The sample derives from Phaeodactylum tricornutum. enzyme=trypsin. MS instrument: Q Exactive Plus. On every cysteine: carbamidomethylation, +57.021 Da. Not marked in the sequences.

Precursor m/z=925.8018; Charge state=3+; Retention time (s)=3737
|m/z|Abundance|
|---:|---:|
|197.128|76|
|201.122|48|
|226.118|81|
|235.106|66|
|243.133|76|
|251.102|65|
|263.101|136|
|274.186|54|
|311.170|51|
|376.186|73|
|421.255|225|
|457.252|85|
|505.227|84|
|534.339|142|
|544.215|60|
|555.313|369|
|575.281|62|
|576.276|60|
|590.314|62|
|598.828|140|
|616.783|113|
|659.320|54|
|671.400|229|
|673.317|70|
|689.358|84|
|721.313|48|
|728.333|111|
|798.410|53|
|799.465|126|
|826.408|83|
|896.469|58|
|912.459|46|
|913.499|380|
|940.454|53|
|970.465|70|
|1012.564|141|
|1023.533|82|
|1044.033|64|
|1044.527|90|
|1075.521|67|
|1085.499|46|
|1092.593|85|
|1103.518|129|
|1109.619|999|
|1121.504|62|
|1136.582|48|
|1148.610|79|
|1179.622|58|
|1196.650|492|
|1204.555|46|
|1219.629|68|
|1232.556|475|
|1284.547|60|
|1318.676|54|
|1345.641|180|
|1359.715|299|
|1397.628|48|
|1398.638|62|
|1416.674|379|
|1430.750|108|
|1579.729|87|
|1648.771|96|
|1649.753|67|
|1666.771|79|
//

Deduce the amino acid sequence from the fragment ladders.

The precursor is at m/z 925.8018, its charge is 3+, and its neutral mass is 2774.384 Da.

Start at 19.018 (water plus a proton) and follow the y series from the C-terminus:
y2 274.186: +255.168 = a gap that could be R + V
y3 421.255: +147.069 = F
y4 534.339: +113.084 = L/I
y5 671.400: +137.061 = H
y7 913.499: +242.099 = a gap that could be N + Q
y8 1012.564: +99.065 = V
y9 1109.619: +97.055 = P
y10 1196.650: +87.031 = S
y11 1359.715: +163.065 = Y
y12 1430.750: +71.035 = A
Between the last y ion and the whole peptide (MH+): 1344.64 = an unread stretch

b series, reading in from the N-terminus, initial value a proton (1.007):
b2 263.101: +262.094 = a gap that could be D + F, or M + M
b3 376.186: +113.085 = L/I
b4 505.227: +129.041 = E
b(n) 826.408: +321.181 = an unread stretch
b(n) 940.454: +114.046 = maybe N, or G + G
b(n) 1103.518: +163.064 = Y
b(n) 1232.556: +129.038 = E
b(n) 1345.641: +113.085 = L/I
b(n) 1416.674: +71.033 = A
b(n) 1579.729: +163.055 = Y
b(n) 1666.771: +87.042 = S

Putting the steps together: [262.094 Da]LE[321.181 Da][114.046 Da]YELAYSPV[242.099 Da]HLF[255.168 Da]. This is not a full sequence. L = Leu or Ile.

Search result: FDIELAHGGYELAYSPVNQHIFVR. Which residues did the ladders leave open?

262.094: FD, 262.095 by calculation
321.181: LAH, 321.180 by calculation
114.046: GG, 114.043 by calculation
242.099: NQ, 242.102 by calculation
255.168: VR, 255.170 by calculation
Its calculated mass is 2774.382 Da, and the precursor gives 2774.384.

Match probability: 0.99
Peak identities: 274.186 y2 +VR | 421.255 y3 +F | 534.339 y4 +I | 671.400 y5 +H | 913.499 y7 +NQ | 457.252 y7^2 | 1012.564 y8 +V | 1109.619 y9 +P | 555.313 y9^2 | 1196.650 y10 +S | 598.828 y10^2 | 1359.715 y11 +Y | 1430.750 y12 +A | 1044.033 y18^2 | 263.101 b2 +FD | 376.186 b3 +I | 505.227 b4 +E | 826.408 b7 +LAH | 940.454 b9 +GG | 1103.518 b10 +Y | 1232.556 b11 +E | 616.783 b11^2 | 1345.641 b12 +L | 673.317 b12^2 | 1416.674 b13 +A | 1579.729 b14 +Y | 1666.771 b15 +S | 896.469 y7-17 | 1092.593 y9-17 | 1179.622 y10-17 | 590.314 y10-17^2 | 1085.499 b10-18 | 1648.771 b15-18 | 235.106 a2 | 798.410 a7 | 912.459 a9 | 1075.521 a10 | 1204.555 a11 | 197.128 int(PV) | 243.133 int(IE) | 251.102 int(YS) | 311.170 int(PVN) | 1044.527 y18^2+i